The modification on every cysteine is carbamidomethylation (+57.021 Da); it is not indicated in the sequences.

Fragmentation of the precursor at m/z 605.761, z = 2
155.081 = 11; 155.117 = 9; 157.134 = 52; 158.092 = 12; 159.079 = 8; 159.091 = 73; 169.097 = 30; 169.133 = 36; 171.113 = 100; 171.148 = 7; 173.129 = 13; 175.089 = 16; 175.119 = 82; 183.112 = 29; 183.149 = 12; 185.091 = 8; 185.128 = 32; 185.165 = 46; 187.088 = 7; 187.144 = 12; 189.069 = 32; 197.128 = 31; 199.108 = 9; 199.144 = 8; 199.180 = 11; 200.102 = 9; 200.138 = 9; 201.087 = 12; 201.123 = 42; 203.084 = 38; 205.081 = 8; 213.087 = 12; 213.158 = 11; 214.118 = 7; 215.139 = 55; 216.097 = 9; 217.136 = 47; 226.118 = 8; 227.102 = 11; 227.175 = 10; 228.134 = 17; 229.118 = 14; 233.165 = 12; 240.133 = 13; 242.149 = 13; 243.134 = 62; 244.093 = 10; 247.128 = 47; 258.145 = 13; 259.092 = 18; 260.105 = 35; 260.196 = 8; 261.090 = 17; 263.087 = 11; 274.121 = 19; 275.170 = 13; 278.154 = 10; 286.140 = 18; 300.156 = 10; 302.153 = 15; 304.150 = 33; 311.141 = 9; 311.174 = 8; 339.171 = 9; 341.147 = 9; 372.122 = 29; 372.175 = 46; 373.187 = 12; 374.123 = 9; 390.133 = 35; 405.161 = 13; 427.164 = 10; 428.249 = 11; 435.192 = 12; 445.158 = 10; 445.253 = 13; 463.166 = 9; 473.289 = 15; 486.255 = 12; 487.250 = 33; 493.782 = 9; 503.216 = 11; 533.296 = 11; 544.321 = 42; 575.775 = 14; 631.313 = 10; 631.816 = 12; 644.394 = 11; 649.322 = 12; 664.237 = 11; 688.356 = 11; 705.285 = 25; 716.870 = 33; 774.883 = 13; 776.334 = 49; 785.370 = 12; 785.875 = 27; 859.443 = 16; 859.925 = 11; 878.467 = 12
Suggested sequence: IEEMMAAMGLD (prob. 99%)
Molecular formula: C49H83N11O18S3; Explained intensity: 17%; Protein match: 3-deoxy-D-manno-octulosonate cytidylyltransferase (kdsB, Q5LWI2); Measured neutral mass: 1209.507 Da; Order not shown by the fragments: I1-E2, M5-A7, L10-D11
Assignments:
- 215.139: a2
- 229.118: y2-H2O
- 243.134: b2
- 247.128: y2
- 286.140: y3-H2O
- 304.150: y3
- 372.175: b3
- 435.192: y4
- 503.216: b4
- 776.334: b7

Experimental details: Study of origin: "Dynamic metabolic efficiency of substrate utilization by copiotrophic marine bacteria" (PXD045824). Organisms in this study: Alteromonas macleodii and Ruegeria pomeroyi DSS-3. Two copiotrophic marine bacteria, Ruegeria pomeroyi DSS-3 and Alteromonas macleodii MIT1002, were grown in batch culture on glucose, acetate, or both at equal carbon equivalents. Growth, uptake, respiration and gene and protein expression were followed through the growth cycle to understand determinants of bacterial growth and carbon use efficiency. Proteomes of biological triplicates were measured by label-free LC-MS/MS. Experimental condition: strain: DSS-3; material: cells; medium: acetate. Cleavage enzyme: trypsin. Source instrument: Orbitrap Fusion.